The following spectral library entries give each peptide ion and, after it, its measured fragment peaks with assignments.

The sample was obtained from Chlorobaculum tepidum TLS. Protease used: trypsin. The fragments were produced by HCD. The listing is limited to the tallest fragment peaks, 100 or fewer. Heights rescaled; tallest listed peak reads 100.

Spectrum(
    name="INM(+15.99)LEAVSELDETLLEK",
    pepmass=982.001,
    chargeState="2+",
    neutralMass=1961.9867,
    data=[(181.060,12),(187.828,12),(192.508,11),(192.643,12),(197.128,16),(227.176,20,"internal LL"),(228.134,35,"b2"),(258.145,17,"y2-H2O"),(261.127,15,"internal M(+15.99)L"),(262.086,45,"internal NM(+15.99)"),(276.155,18,"y2"),(311.171,20,"b3-CH4SO"),(345.224,13),(358.143,28,"b3-NH3"),(360.711,13),(371.688,13),(375.170,100,"b3"),(389.240,19,"y3"),(457.996,12),(488.251,17,"b4"),(504.211,19,"internal NM(+15.99)LE"),(535.676,17),(546.762,19),(575.247,17),(603.375,28,"y5"),(657.275,20),(847.437,18,"y7"),(881.814,18),(951.005,30),(1002.308,20),(1176.600,73,"y10"),(1275.674,21,"y11"),(1276.662,17),(1346.703,32,"y12"),(1476.750,26)]
)
Confidence in the match: almost certain

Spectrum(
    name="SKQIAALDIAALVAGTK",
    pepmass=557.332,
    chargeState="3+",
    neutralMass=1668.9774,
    data=[(185.128,16,"internal IA"),(185.165,12),(197.128,9),(199.180,15),(201.123,18,"internal LD-CO"),(216.134,12,"b2"),(229.118,23,"internal LD"),(248.160,11,"y2"),(288.203,30),(300.155,11,"internal ALD"),(305.181,27,"y3"),(311.171,11),(344.193,15,"b3"),(360.952,10),(376.219,57,"y4"),(377.516,9),(380.191,11),(410.648,14),(457.280,13,"b4"),(475.288,62,"y5"),(528.315,12,"b5"),(588.372,39,"y6"),(599.350,30,"b6"),(659.409,82,"y7"),(730.445,100,"y8"),(825.347,25),(827.462,93,"b8"),(843.527,17,"y9"),(958.552,12,"y10"),(1002.867,11)]
)
Confidence in the match: almost certain

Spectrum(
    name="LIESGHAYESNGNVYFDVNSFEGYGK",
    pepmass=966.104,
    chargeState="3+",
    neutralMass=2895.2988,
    data=[(199.180,89,"a2"),(203.779,18),(204.134,38,"y2"),(205.987,21),(222.490,19),(227.175,20,"b2"),(234.628,20),(262.084,29),(263.102,32),(308.548,22),(334.137,29,"internal FEG"),(360.223,39),(377.112,74),(424.217,39,"y4"),(459.292,42),(490.197,33),(502.228,21),(527.193,24),(553.261,30,"y5"),(627.245,24),(637.327,21,"b6"),(651.824,25),(671.368,100),(708.365,39,"b7"),(758.399,60),(829.440,53),(850.436,87),(851.985,21),(871.428,32,"b8"),(901.399,34,"y8"),(928.504,60),(1000.467,68,"b9"),(1003.202,25),(1027.569,49),(1115.494,46,"y10"),(1116.479,30),(1262.557,39,"y11"),(1372.596,32,"b13"),(1425.635,35,"y12"),(1440.774,23),(1441.774,40)]
)
Confidence in the match: almost certain